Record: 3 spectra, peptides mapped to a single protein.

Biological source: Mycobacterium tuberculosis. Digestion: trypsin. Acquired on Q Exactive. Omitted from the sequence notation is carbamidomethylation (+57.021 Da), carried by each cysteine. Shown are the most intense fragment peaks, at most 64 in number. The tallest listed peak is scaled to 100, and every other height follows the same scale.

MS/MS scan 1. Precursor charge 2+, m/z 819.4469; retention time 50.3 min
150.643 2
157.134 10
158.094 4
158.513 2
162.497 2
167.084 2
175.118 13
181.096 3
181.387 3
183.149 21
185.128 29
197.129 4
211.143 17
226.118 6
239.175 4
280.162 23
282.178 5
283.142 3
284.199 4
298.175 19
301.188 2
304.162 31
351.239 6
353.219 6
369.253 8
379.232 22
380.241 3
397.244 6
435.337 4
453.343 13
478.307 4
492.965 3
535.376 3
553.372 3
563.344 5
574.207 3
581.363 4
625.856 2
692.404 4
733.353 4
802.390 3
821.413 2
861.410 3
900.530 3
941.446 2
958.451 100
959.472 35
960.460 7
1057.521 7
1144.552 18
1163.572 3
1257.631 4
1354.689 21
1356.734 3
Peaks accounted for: 175.118 = y1+ +R | 304.162 = y2+ +E | 733.353 = y7+ | 861.410 = y8+ +Q | 958.451 = y9+ +P | 1057.521 = y10+ +V | 1144.552 = y11+ +S | 1257.631 = y12+ +L | 1354.689 = y13+ +P | 185.128 = b2+ +IA | 284.199 = b3+ +V | 581.363 = b6+ +PLS | 158.094 = y1-NH3+ | 941.446 = y9-NH3+ | 157.134 = a2+ | 553.372 = a6+ | 183.149 = PL-CO internal | 197.129 = VP internal | 211.143 = PL internal | 226.118 = PQ internal | 280.162 = PLS-H2O internal | 298.175 = PLS internal | 397.244 = VPLS internal
Leading candidate: IAVPLSVPQGGVTDER
Assignment confidence: almost certain
Next best: none in contention

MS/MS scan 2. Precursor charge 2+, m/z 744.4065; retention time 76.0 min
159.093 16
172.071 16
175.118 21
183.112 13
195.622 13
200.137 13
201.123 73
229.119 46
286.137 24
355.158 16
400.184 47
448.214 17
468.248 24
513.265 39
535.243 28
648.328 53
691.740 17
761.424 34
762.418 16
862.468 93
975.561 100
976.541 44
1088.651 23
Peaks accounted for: 175.118 = y1+ +R | 448.214 = y4+ +GSE | 535.243 = y5+ +S | 648.328 = y6+ +L | 761.424 = y7+ +I | 862.468 = y8+ +T | 975.561 = y9+ +L | 1088.651 = y10+ +I | 229.119 = b2+ +DL | 286.137 = b3+ +G | 400.184 = b4+ +N | 513.265 = b5+ +I | 201.123 = a2+ | 172.071 = GN internal
Leading candidate: DLGNILTILSGSER
Assignment confidence: almost certain
Next best: none in contention

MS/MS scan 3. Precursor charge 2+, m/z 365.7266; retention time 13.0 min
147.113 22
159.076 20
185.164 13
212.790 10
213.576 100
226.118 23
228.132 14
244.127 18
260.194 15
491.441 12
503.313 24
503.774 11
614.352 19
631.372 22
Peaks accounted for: 147.113 = y1+ +K | 260.194 = y2+ +I | 503.313 = y5+ +AAT | 631.372 = y6+ +Q | 228.132 = b2+ +VQ | 226.118 = AAT-H2O internal | 244.127 = AAT internal
Leading candidate: VQAATIK
Assignment confidence: almost certain
Next best: none in contention

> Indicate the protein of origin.
Long-chain-fatty-acid--AMP ligase FadD28 (fadD28, P9WQ59).

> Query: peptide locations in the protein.
IAVPLSVPQGGVTDER (88-103), DLGNILTILSGSER (289-302), VQAATIK (303-309).

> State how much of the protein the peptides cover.
6%, that is 37 of 580 residues.